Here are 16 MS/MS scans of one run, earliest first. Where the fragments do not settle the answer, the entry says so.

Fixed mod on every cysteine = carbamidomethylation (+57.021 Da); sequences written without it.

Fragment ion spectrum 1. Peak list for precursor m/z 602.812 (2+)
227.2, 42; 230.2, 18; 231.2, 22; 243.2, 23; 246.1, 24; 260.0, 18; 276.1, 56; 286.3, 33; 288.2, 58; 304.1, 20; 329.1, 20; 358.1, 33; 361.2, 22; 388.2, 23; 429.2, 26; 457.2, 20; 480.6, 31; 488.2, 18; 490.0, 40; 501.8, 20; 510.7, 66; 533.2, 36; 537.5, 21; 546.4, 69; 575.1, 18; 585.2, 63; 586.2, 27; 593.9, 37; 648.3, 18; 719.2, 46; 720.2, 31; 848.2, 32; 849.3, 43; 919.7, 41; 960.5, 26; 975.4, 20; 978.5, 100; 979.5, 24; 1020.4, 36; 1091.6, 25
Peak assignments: y2+ = 288.2, y8-H2O++ = 501.8, y8++ = 510.7, y9-H2O++ = 537.5, y9++ = 546.4, p-H2O++ = 593.9, b6+ = 719.2, y8+ = 1020.4, y9+ = 1091.6
ID: IAWCTSPTLR
Confidence in the match: 30%

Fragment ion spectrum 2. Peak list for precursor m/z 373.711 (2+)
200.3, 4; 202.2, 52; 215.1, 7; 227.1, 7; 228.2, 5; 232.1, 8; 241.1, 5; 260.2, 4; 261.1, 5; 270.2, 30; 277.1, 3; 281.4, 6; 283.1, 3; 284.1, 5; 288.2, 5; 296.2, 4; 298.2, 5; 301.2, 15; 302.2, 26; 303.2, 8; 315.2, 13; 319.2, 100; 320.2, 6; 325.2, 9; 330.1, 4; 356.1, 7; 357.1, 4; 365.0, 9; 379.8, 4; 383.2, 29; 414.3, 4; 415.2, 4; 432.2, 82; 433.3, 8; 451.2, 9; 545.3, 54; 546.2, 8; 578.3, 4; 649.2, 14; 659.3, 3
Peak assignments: b2+ = 202.2, y2-NH3+ = 215.1, y2+ = 232.1, b3-NH3+ = 298.2, y3-H2O+ = 301.2, y3-NH3+ = 302.2, b3+ = 315.2, y3+ = 319.2, p-H2O++ = 365.0, y4-H2O+ = 414.3, y4+ = 432.2, y4+ iso1 = 433.3, y5+ = 545.3, y5+ iso1 = 546.2, y6+ = 659.3
ID: SNLISGR
Confidence in the match: 90%
Formula: C30H55N11O11; Species: Bacillus subtilis

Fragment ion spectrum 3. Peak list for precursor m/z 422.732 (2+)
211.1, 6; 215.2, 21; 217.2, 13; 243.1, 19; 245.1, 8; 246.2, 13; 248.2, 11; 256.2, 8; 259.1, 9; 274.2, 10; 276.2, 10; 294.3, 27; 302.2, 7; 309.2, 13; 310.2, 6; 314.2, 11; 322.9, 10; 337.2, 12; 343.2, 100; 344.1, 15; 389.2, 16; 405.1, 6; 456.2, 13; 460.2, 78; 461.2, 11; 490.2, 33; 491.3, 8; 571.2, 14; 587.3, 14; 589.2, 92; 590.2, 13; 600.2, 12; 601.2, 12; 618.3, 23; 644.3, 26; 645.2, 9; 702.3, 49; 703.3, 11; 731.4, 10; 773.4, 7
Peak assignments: y2+ = 246.2, y5++ = 294.3, y6++ = 322.9, y3+ = 343.2, y4+ = 490.2, y4+ iso1 = 491.3, y5+ = 587.3, y6+ = 644.3, y6+ iso1 = 645.2
ID: EAGPFPVK
Confidence in the match: 90%
Formula: C40H61N9O11; Species: Bacillus subtilis

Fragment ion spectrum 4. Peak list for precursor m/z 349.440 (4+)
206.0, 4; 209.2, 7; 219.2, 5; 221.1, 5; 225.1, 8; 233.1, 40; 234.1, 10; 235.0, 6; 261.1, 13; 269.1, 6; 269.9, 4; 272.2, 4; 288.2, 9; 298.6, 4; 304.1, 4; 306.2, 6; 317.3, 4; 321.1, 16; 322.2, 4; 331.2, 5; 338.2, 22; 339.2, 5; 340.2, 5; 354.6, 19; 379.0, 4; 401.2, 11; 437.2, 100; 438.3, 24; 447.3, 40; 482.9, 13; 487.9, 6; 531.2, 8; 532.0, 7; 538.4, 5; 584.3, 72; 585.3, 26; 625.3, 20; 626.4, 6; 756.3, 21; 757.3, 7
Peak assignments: y2+ = 288.2, a3+ = 306.2, y9+++ = 354.6, y3+ = 401.2, y7++ = 447.3, y8++ = 482.9, y9++ = 531.2, y4+ = 538.4, y5+ = 625.3, y5+ iso1 = 626.4, y6+ = 756.3, y6+ iso1 = 757.3
ID: LGYPAHMSHLIR
Confidence in the match: 95%
Formula: C63H99N19O15S; Species: Bacillus subtilis

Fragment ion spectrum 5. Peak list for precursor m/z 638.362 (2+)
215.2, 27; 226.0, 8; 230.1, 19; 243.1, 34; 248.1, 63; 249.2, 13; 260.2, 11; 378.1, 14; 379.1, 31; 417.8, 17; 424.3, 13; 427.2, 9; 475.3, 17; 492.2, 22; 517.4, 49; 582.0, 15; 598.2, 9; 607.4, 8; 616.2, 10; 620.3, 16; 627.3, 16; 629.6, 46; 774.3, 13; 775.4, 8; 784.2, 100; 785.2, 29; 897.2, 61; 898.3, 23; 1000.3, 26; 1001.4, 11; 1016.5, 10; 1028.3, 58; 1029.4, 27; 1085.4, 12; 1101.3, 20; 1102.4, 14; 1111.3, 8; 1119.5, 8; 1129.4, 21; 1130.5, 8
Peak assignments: none made
ID: unknown

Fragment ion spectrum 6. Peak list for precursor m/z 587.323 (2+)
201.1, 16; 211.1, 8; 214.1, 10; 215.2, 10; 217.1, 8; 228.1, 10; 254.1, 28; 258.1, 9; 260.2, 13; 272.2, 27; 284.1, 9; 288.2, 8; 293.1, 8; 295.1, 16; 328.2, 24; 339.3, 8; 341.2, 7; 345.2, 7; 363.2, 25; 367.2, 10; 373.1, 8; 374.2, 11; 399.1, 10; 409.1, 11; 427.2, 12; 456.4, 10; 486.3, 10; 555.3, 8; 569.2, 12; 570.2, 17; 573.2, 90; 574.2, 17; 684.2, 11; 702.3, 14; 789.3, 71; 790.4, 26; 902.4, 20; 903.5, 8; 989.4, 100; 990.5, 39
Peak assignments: b3-H2O+ = 254.1, y2-H2O+ = 258.1, b3+ = 272.2, y3-H2O+ = 345.2, y3+ = 363.2, b4-H2O+ = 367.2, y5-H2O+ = 555.3, y5+ = 573.2, y5+ iso1 = 574.2, y6+ = 702.3, y7+ = 789.3, y7+ iso1 = 790.4, y8+ = 902.4, y8+ iso1 = 903.5, y9+ = 989.4, y9+ iso1 = 990.5
ID: AISLSEPLSEK
Confidence in the match: 98%
Formula: C51H88N12O19; Species: Bacillus subtilis

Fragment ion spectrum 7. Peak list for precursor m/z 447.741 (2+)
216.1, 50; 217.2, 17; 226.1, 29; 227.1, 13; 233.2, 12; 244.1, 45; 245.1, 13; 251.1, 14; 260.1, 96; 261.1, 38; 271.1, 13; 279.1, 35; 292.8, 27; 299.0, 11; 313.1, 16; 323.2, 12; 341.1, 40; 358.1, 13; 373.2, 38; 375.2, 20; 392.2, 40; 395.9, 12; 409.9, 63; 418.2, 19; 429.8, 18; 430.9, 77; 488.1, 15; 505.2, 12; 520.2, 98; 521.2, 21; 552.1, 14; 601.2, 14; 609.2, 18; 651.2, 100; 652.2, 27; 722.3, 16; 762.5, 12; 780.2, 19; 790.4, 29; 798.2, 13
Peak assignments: a2+ = 216.1, b2-H2O+ = 226.1, b2+ = 244.1, y2+ = 260.1, b3-NH3+ = 358.1, y3+ = 373.2, b3+ = 375.2, b4-NH3+ = 505.2, y4+ = 520.2, y4+ iso1 = 521.2, y5+ = 651.2, y5+ iso1 = 652.2, y6+ = 780.2
ID: NEMFILK
Confidence in the match: 90%
Formula: C41H67N9O11S; Species: Bacillus subtilis

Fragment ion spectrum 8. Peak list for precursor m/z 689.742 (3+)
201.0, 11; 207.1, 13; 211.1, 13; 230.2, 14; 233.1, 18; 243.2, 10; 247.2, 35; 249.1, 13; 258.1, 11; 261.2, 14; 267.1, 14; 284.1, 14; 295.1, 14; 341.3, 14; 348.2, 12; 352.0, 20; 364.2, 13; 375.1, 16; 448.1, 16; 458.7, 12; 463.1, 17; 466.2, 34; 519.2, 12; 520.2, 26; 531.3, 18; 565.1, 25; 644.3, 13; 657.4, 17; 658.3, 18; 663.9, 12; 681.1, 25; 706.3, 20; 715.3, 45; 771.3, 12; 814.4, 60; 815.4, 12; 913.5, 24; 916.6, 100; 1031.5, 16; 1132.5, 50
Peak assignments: none made
ID: unassigned

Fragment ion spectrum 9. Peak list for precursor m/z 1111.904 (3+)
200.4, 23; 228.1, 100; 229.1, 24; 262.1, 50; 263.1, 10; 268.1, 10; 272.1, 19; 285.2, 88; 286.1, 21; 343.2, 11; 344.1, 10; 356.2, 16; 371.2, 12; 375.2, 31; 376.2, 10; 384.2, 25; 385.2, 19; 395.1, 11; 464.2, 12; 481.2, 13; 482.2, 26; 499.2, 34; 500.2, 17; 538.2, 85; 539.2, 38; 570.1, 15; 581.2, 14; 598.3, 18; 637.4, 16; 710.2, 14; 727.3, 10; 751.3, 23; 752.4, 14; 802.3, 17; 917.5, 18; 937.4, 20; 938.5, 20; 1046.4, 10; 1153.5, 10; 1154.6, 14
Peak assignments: b5-H2O+ = 384.2, b6-H2O+ = 499.2, b7-H2O+ = 570.1, y6-H2O+ = 727.3, y7+ or b9+ = 802.3, y8+ = 917.5, y18++ = 1046.4
ID: AGTATDATIQSLLPHLEKDDILIDGGNTYYK
Confidence in the match: 60%

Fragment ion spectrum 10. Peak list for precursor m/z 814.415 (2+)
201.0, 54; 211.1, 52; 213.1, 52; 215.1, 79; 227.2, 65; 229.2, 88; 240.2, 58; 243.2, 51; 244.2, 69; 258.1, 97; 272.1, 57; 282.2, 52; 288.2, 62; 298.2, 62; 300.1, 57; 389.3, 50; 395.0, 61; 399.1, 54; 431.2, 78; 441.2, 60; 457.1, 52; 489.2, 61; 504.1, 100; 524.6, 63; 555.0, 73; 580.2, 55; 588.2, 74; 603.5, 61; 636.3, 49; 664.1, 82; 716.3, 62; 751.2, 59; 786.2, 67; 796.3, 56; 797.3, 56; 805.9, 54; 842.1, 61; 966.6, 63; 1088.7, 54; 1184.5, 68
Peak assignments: none made
ID: unassigned

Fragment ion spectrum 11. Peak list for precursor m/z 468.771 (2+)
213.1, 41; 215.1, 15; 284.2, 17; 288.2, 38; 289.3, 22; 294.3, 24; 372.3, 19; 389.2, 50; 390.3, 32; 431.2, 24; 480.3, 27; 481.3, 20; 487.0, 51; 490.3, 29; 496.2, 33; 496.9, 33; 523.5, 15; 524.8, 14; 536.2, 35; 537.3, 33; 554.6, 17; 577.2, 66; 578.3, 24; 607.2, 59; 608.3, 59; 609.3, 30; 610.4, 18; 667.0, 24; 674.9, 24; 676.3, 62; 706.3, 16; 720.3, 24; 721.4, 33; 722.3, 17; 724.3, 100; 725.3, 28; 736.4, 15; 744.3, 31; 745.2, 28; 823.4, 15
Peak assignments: b2+ = 213.1, y2+ = 294.3, y3+ = 480.3, y4+ = 577.2, y4+ iso1 = 578.3, y5+ = 724.3, y5+ iso1 = 725.3, y6+ = 823.4
ID: LVFPWFK
Confidence in the match: 90%
Formula: C51H69N9O8; Species: Bacillus subtilis

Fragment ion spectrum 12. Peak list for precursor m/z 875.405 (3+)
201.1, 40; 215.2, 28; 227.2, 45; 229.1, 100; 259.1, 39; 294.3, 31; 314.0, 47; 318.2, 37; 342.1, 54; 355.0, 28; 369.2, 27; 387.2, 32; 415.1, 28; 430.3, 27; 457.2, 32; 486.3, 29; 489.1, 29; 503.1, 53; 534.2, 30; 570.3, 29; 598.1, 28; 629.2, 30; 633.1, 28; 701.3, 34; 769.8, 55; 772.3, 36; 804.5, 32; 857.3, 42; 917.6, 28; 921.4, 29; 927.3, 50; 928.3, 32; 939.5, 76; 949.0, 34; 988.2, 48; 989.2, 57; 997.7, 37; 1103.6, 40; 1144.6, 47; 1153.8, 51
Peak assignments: none made
ID: unidentified

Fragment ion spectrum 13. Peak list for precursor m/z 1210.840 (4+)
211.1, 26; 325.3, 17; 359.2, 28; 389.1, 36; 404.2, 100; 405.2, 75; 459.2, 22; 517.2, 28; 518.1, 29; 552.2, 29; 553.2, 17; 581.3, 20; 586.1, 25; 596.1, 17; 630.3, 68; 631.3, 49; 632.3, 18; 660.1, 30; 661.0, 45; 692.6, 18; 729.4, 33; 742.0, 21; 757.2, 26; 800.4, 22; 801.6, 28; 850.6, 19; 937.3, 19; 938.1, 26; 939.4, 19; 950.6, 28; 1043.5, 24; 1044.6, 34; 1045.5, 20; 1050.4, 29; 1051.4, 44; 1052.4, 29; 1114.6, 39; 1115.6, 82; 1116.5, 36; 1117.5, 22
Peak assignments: none made
ID: not identified

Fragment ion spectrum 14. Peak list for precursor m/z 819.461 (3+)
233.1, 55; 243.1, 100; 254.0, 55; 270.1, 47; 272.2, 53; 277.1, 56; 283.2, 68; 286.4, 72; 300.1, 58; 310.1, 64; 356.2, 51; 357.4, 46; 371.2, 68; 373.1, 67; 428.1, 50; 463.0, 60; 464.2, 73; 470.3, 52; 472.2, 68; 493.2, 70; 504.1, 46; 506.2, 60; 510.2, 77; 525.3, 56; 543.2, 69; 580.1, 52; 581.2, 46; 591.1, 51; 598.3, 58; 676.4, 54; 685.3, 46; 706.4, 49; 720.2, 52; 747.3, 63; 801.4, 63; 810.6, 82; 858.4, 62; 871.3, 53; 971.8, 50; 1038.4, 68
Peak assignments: none made
ID: no confident match

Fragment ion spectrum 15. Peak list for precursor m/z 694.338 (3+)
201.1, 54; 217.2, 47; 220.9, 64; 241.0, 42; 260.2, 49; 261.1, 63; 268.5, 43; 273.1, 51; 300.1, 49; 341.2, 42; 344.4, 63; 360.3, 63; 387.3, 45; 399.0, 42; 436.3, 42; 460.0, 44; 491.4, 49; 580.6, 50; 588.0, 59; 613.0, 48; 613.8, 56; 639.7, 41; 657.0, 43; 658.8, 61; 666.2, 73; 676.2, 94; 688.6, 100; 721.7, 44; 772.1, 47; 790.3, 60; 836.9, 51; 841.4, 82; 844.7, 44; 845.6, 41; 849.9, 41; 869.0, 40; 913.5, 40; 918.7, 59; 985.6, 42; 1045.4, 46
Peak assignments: none made
ID: unassigned

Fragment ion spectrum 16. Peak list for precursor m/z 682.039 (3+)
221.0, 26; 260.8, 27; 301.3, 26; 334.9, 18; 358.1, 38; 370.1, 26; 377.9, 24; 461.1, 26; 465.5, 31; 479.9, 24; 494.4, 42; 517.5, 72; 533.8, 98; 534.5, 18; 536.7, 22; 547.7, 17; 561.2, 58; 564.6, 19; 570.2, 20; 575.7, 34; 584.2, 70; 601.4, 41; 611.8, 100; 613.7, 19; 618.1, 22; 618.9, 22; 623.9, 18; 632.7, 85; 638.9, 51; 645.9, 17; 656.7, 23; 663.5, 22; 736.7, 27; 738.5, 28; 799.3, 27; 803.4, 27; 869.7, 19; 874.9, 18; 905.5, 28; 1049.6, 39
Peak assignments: none made
ID: unknown

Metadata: Organism of origin: Bacillus subtilis subsp. subtilis NCIB 3610 = ATCC 6051 = DSM 10. Recorded for this sample: strain: NCIB 3610; material: pellicle biofilm cells; time: 32 h. Peptides were generated by digestion with trypsin. Ions fragmented via HCD. Expect fragment mass errors of up to 0.5 m/z.